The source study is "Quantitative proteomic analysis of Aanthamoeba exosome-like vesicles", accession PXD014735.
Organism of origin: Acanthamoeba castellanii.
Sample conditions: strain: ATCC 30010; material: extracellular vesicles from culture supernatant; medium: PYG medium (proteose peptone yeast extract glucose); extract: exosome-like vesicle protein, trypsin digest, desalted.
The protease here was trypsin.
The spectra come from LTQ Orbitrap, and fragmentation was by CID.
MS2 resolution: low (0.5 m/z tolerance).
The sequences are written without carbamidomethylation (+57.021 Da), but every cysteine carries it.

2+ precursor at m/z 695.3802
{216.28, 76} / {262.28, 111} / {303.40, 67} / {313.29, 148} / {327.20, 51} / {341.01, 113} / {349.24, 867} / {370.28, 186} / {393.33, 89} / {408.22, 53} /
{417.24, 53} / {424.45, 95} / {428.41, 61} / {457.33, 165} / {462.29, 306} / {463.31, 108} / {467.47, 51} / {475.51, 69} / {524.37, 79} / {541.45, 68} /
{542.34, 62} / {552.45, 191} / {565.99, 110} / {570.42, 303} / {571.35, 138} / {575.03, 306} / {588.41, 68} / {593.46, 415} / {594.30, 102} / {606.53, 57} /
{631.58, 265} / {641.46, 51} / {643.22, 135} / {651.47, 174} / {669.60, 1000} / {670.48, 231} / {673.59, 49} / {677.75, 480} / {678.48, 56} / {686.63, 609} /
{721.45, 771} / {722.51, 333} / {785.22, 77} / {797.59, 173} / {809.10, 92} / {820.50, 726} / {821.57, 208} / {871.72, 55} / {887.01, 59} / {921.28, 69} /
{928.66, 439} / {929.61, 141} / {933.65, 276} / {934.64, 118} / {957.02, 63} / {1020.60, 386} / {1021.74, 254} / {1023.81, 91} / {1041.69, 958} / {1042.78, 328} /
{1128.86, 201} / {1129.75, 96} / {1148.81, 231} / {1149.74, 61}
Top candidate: GAIQSLVQMLSSR (confidence 99%)
Molecular formula: C58H104N18O19S | Calculated monoisotopic mass: 1388.7446 Da | Precursor error: +0.9 ppm | Share of listed intensity explained: 80% | Bonds covered: 10 of 12 | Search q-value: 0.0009 | Source protein: Vacuolar protein 8 (ACA1_275830, L8GQE7) | Protein's organism: Acanthamoeba castellanii | Order taken from the database: G1-A2, S12-R13
What each peak is:
- y2 +SR, 262.28
- y3 +S, 349.24
- y4 +L, 462.29
- y5 +M, 593.46
- y6 +Q, 721.45
- y7 +V, 820.50
- y8 +L, 933.65
- y8 2+, 467.47
- y9 +S, 1020.60
- y10 +Q, 1148.81
- y10 2+, 575.03
- y11 2+ +I, 631.58
- b4, 370.28
- b5 +S, 457.33
- b6 +L, 570.42
- b7 +V, 669.60
- b8 +Q, 797.59
- b9 +M, 928.66
- b10 +L, 1041.69
- y10-H2O 2+, 565.99
- b6-H2O, 552.45
- b7-H2O, 651.47
- a7, 641.46
- parent-H2O 2+, 686.63
- y4 isotope, 463.31
- b6 isotope, 571.35
- y5 isotope, 594.30
- b7 isotope, 670.48
- y6 isotope, 722.51
- y7 isotope, 821.57
- b9 isotope, 929.61
- y8 isotope, 934.64
- y9 isotope, 1021.74
- b10 isotope, 1042.78
- y10 isotope, 1149.74